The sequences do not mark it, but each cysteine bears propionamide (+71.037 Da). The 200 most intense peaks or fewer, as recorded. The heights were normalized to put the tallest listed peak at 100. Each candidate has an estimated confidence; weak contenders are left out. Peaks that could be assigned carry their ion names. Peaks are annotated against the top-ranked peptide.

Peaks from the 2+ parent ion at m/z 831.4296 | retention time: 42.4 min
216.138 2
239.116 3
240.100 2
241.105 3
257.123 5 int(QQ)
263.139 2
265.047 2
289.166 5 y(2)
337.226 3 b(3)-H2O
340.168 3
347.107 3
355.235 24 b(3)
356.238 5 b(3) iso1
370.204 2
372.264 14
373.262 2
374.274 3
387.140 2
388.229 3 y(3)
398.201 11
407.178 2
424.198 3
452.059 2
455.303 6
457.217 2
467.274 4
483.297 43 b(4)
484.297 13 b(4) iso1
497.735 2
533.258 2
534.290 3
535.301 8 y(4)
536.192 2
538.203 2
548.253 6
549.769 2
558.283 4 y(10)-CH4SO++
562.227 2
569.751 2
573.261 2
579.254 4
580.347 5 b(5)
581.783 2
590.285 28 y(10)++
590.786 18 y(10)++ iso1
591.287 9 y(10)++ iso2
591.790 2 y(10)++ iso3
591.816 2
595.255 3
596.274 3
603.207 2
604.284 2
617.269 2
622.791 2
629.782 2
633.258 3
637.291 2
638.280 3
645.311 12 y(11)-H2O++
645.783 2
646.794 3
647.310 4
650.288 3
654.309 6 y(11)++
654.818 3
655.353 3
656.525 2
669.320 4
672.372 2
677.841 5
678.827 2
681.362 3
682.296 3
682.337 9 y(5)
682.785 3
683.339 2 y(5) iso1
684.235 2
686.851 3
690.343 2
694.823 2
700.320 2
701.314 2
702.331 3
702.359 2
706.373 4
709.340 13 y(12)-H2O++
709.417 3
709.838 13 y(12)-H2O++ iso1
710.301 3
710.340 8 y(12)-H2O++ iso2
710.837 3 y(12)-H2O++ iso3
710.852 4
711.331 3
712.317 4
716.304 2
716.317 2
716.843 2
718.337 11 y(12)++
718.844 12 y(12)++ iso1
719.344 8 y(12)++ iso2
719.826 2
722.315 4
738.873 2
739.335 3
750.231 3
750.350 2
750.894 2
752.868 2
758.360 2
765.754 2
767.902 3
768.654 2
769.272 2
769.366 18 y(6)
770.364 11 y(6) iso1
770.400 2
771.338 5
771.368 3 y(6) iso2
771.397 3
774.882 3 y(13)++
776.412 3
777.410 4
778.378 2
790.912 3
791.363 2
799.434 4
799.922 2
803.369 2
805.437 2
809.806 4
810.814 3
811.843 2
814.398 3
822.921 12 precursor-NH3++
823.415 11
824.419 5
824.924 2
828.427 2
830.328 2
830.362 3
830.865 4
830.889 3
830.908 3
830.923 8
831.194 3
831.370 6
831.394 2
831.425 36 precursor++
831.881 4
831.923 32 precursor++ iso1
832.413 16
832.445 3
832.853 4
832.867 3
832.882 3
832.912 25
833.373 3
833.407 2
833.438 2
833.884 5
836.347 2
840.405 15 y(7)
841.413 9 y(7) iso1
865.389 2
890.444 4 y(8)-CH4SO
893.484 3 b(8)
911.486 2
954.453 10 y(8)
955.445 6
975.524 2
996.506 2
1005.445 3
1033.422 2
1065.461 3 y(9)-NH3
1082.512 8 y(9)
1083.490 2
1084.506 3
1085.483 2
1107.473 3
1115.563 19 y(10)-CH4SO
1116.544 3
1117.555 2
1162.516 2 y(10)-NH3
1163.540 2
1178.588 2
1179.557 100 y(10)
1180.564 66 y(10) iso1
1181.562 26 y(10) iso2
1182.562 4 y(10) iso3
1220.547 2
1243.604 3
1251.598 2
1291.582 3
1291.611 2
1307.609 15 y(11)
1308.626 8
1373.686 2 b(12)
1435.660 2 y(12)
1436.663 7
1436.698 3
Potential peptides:
- LIQQPQNASM(ox)FVNR: secure
Calculated monoisotopic mass: 1660.8355 Da
Precursor error: +5.5 ppm
Bond coverage: 12 of 13
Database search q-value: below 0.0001
Source protein: 4-aminobutyrate aminotransferase, mitochondrial (ABAT, P80404)
Position in protein: 115-128
Organism: Homo sapiens
Precursor neutral mass: 1660.845 Da
Stretches of unproven order: N13-R14

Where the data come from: The origin of the sample is Homo sapiens. Experimental condition: material: cerebral cortex; clinical group: chronic traumatic encephalopathy; extract: sarkosyl-insoluble fraction. Peptides were produced with trypsin as the protease. Recorded on timsTOF Pro.